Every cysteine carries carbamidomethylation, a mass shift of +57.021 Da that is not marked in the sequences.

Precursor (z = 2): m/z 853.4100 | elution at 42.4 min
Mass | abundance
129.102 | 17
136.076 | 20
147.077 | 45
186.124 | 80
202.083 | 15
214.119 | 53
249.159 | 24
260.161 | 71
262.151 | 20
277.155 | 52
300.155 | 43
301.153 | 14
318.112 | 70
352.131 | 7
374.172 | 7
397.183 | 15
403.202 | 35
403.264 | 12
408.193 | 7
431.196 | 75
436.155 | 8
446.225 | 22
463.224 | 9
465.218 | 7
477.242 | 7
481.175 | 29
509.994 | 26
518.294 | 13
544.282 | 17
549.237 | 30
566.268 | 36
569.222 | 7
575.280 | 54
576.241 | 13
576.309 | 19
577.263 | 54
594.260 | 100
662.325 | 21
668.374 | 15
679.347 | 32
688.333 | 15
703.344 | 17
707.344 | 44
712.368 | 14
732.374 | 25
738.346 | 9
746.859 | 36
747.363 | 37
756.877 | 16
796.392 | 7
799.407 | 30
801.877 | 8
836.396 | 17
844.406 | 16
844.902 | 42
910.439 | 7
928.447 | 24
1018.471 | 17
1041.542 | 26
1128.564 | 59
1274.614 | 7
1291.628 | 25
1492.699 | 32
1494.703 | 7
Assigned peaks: 403.264: y3, 518.294: y4, 712.368: y6, 799.407: y7, 928.447: y8, 1041.542: y9, 1128.564: y10, 1291.628: y11, 703.344: y12++, 1492.699: y13, 746.859: y13++, 796.392: y14++, 214.119: b2, 301.153: b3, 129.102: y1-H2O, 910.439: y8-H2O, 1274.614: y11-NH3, 738.346: y13-NH3++, 397.183: b4-H2O, 186.124: a2, 844.406: parent-H2O++, 844.902: parent-NH3++, 136.076: immonium Y, 747.363: y13++ isotope
Proposed sequence: NVSNYSLESGHDQKK, probability 0.99
PTMs: none
Chemical formula: C71H112N22O27
Mass error: -0.7 ppm
Explained intensity: 35%
Bonds covered: 11 of 14
Source protein: Connector enhancer of kinase suppressor of ras 1 (CNKSR1, Q969H4)
Observed mass: 1704.805 Da
Stretches of unproven order: G10-H11, Q13-K15

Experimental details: Organism of origin: Homo sapiens. The fragments were produced by HCD.